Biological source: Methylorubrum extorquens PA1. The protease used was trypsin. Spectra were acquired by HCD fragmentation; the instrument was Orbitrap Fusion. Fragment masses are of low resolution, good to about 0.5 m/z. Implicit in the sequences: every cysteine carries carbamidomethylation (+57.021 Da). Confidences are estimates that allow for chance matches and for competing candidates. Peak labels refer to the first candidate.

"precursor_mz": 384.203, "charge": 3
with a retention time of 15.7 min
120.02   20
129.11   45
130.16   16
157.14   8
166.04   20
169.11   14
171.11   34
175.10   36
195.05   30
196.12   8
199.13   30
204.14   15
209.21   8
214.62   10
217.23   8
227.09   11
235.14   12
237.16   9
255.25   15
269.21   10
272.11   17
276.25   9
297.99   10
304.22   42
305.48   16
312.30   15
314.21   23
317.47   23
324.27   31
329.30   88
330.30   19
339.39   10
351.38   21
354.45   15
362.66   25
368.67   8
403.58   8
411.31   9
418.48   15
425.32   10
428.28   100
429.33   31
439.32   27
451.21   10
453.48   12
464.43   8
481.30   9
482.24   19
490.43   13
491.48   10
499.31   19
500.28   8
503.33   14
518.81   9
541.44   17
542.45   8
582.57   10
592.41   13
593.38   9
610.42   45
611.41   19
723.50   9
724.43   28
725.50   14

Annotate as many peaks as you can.
175.10 y_1 +R | 272.11 y_2 +P | 329.30 y_3 +G | 428.28 y_4 +V | 541.44 y_5 +I | 195.05 b_2 +GH | 324.27 b_3 +E | 425.32 b_4 +T | 482.24 b_5 +G | 610.42 b_6 +Q | 723.50 b_7 +I | 429.33 y_4 isotope | 611.41 b_6 isotope

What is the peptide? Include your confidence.
GHETGQIVGPR
Confidence: 99%

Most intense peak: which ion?
The annotation at m/z 428.28 is y_4, which stands for the last 4 residues (VGPR), charge 1+.